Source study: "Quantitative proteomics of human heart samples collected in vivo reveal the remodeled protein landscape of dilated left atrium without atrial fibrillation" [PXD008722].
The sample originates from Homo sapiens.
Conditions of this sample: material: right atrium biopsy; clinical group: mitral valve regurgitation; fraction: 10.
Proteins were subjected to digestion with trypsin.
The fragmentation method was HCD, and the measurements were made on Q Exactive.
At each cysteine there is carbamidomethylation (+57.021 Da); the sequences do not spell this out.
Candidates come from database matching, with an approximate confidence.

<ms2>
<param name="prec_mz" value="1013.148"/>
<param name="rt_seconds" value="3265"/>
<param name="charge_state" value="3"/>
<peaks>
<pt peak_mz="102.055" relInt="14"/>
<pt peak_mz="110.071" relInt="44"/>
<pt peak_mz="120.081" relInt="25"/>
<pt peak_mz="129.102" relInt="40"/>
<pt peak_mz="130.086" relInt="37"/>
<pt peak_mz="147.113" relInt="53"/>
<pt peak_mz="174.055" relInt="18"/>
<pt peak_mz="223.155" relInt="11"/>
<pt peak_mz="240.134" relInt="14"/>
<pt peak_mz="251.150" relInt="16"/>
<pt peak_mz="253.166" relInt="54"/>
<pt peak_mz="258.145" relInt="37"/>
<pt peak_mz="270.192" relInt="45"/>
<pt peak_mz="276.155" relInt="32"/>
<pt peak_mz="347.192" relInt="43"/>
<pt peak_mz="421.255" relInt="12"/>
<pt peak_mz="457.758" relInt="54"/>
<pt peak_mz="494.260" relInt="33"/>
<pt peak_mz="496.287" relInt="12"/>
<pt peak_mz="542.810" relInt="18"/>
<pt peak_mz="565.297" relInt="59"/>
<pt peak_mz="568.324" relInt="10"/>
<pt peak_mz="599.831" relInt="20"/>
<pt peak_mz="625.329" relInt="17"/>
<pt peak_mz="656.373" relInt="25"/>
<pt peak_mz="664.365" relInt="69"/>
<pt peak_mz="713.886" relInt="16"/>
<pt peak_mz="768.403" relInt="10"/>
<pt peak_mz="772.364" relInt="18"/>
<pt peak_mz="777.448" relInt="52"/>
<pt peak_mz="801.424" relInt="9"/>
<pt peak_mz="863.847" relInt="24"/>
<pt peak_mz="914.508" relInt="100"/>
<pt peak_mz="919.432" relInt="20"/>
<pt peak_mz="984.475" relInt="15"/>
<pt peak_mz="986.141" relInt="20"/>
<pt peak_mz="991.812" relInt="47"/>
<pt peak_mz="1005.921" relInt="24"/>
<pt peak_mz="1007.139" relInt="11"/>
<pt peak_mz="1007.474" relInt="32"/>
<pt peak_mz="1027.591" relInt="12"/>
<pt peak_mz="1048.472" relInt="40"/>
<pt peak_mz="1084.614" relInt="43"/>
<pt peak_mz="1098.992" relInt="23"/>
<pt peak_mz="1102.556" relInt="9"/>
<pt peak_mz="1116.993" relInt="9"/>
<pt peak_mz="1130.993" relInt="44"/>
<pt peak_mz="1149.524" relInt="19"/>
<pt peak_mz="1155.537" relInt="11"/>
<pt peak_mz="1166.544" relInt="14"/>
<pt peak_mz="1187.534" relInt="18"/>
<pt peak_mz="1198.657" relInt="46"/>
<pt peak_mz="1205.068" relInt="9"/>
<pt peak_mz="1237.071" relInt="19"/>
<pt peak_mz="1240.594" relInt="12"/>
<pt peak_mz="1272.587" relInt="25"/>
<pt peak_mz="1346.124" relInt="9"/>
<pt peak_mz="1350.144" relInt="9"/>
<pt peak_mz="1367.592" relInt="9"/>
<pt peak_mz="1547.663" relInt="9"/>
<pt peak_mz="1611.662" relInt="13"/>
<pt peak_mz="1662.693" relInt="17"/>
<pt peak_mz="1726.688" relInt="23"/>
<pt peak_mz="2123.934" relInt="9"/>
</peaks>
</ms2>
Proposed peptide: LRPEEM(+15.99)FETW(+31.99)EDDLNGIHIVAFAEK (highly likely, 90%)
Elemental formula: C135H201N33O45S
Monoisotopic mass: 3036.4175 Da
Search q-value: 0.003
Species: Homo sapiens
Observed mass: 3036.422 Da
Fragment ions:
102.055 imm E
110.071 imm H
120.081 imm F
129.102 y1-H2O
130.086 y1-NH3
147.113 y1
223.155 int IH-CO
240.134 b4-NH3++
251.150 int IH
253.166 b2-NH3
258.145 y2-H2O
270.192 b2
276.155 y2
347.192 y3
421.255 int GIHI
457.758 y8++
494.260 y4
496.287 b4
542.810 y10++
565.297 y5
599.831 y11++
625.329 b5
656.373 y12++
664.365 y6
713.886 y13++
772.364 b6
777.448 y7
863.847 b13++
914.508 y8
919.432 b7
984.475 b8-CH4SO
991.812 precursor-CH4SO+++
1005.921 b16++
1007.139 precursor-H2O+++
1007.474 precursor-NH3+++
1027.591 y9
1048.472 b8
1084.614 y10
1130.993 b18++
1149.524 b9
1187.534 b19++
1198.657 y11
1237.071 b20++
1272.587 b21++
1346.124 b22++
1367.592 b10
1547.663 b12-CH4SO
1611.662 b12
1662.693 b13-CH4SO
1726.688 b13
2123.934 b17